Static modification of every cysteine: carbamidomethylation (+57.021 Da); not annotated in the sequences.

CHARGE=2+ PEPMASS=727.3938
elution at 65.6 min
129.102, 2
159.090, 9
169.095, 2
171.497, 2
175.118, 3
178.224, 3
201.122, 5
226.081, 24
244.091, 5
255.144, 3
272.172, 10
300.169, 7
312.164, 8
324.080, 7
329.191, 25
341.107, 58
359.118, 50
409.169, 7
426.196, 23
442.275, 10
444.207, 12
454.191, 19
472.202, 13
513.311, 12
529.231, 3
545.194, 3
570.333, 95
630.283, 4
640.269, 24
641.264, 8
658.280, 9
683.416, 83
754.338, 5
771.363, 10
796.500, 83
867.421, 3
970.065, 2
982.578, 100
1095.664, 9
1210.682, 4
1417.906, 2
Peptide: ENDIWLLGAIGPR (0.99)
Modifications: none
Mass error: +0.4 ppm
Explained intensity: 91%
Bond coverage: 11 of 12
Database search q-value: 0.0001
Protein: Trehalose monomycolate transport factor A (ttfA, A0QQF4)
Location: 118-130
Annotation: 159.090 is Imm-W, 175.118 is y1, 226.081 is b2-18, 244.091 is b2, 255.144 is y2-17, 272.172 is y2, 300.169 is int. IW, 312.164 is y3-17, 329.191 is y3, 341.107 is b3-18, 359.118 is b3, 442.275 is y4, 444.207 is a4, 454.191 is b4-18, 472.202 is b4, 513.311 is y5, 570.333 is y6, 630.283 is a5, 640.269 is b5-18, 658.280 is b5, 683.416 is y7, 754.338 is b6-17, 771.363 is b6, 796.500 is y8, 867.421 is b7-17, 982.578 is y9, 1095.664 is y10, 1210.682 is y11

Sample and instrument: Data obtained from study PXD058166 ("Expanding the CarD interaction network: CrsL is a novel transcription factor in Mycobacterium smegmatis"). The sample was taken from Mycolicibacterium smegmatis. Sample details: material: cells; genotype: ApeB-FLAG; treatment: anhydrotetracycline induction; dose: 10 ng/mL anhydrotetracycline; time: stationary phase (24 h); medium: Middlebrook 7H9 with 0.2% glycerol and 0.05% Tween 80; extract: anti-FLAG immunoprecipitation eluate. Protease used: trypsin. The instrument in this experiment was Orbitrap Fusion Lumos; ions were fragmented by HCD.